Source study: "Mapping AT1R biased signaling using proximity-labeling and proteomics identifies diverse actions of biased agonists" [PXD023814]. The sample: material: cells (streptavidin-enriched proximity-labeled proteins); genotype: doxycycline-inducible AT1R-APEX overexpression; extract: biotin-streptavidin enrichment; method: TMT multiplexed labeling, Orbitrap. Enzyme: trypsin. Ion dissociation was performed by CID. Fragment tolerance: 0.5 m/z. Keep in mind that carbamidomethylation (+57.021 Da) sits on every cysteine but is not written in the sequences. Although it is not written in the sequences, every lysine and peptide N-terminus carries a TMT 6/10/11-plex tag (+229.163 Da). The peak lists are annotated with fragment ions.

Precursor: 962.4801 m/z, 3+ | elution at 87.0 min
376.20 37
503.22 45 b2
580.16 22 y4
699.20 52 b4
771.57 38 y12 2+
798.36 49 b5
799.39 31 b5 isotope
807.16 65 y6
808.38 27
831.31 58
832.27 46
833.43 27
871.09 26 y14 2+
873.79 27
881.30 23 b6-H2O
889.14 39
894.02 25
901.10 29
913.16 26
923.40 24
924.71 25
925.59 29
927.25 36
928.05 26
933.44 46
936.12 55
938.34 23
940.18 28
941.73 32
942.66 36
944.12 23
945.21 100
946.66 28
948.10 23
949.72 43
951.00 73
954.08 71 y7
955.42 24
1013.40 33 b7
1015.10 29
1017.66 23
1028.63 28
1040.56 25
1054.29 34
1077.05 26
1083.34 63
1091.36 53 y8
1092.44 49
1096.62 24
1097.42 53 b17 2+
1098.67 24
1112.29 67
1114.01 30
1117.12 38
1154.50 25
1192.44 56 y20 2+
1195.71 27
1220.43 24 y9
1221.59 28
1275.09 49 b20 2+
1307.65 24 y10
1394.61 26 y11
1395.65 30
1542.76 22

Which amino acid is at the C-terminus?
Residue: arginine (R).

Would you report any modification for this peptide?
No, nothing to report.

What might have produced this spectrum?
CIPVVTNMEAFSSEHFNLEIYR
Conf.: 99%
Close rivals: nothing close

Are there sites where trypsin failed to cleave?
None.